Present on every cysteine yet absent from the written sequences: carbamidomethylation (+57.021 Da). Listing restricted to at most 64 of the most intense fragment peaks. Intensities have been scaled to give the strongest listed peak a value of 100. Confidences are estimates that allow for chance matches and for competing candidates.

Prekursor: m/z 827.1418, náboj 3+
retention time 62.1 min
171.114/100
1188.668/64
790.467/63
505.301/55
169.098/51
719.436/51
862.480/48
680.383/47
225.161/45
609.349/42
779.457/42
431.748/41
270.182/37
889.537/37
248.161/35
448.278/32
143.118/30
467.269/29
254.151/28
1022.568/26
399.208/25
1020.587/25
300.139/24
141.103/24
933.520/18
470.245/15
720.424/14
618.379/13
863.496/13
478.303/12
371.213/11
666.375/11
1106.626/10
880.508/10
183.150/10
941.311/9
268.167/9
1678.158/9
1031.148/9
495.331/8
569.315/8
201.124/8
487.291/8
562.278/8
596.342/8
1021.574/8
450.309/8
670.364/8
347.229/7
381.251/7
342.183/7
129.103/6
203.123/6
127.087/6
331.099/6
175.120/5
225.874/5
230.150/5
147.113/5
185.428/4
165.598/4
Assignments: 147.113 (y1 +K) | 248.161 (y2 +T) | 347.229 (y3 +V) | 448.278 (y4 +T) | 505.301 (y5 +G) | 618.379 (y6 +L) | 719.436 (y7 +T) | 790.467 (y8 +A) | 889.537 (y9 +V) | 1020.587 (y10 +M) | 1188.668 (y12 +PA) | 171.114 (b2 +VA) | 270.182 (b3 +V) | 129.103 (y1-H2O) | 230.150 (y2-H2O) | 487.291 (y5-H2O) | 143.118 (a2) | 141.103 (AP-CO internal) | 169.098 (AP internal) | 201.124 (VT internal) | 268.167 (AVP internal) | 300.139 (PAM internal) | 342.183 (PIM internal) | 381.251 (AVPL internal) | 399.208 (GPIM internal) | 470.245 (PAMVA internal) | 478.303 (PLGPI internal) | 609.349 (PLGPIM internal)
Shortlist:
1. VAVPLGPIMAVTAAPAMVATLGTVTK (high)
Chemical formula: C112H195N27O31S2; Error: +3.3 ppm; Intensity explained: 60%; Bonds covered: 13 of 25; Protein: Serine/threonine-protein phosphatase 6 regulatory subunit 2 (PPP6R2, O75170)

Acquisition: Taxon: Homo sapiens. Fragmentation technique: HCD.